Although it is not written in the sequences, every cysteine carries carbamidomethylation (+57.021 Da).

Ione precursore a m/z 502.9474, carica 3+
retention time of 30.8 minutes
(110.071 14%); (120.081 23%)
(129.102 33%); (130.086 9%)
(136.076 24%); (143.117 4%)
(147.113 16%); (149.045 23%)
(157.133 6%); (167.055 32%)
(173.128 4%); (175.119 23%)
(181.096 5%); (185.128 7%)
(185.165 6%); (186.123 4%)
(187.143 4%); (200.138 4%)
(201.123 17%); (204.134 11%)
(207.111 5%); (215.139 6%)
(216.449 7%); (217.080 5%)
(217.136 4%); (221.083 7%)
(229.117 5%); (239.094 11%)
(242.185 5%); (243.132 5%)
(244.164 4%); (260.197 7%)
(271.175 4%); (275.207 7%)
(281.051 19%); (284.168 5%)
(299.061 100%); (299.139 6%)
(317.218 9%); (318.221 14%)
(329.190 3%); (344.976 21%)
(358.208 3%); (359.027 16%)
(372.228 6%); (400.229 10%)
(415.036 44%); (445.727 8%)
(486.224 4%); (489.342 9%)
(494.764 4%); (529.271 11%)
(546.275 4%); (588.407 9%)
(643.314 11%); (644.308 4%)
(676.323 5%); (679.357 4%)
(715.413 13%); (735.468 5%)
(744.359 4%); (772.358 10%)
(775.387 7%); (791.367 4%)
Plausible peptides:
1. RTAAENEFVTLKK (confidence 99%)
Modifications: none
Elemental formula: C66H111N19O21
Precursor error: +0.1 ppm
Matched intensity: 22%
Residues the ladder does not order: R1-A3, T10-L11
Fragment matches: Imm-F = 120.081, y1-H2O = 129.102, y1-NH3 = 130.086, y1 = 147.113, y2 = 275.207, b3 = 329.190, b4 = 400.229, y4 = 489.342, b5 = 529.271, y5 = 588.407, b6 = 643.314, y6 = 735.468, a7 = 744.359, b7 = 772.358

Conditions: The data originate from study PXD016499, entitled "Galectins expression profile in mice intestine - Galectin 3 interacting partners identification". Source organism: Mus musculus. The sample: strain: C57BL/6; material: jejunum enterocytes. The protease here was trypsin. Fragmentation method: HCD.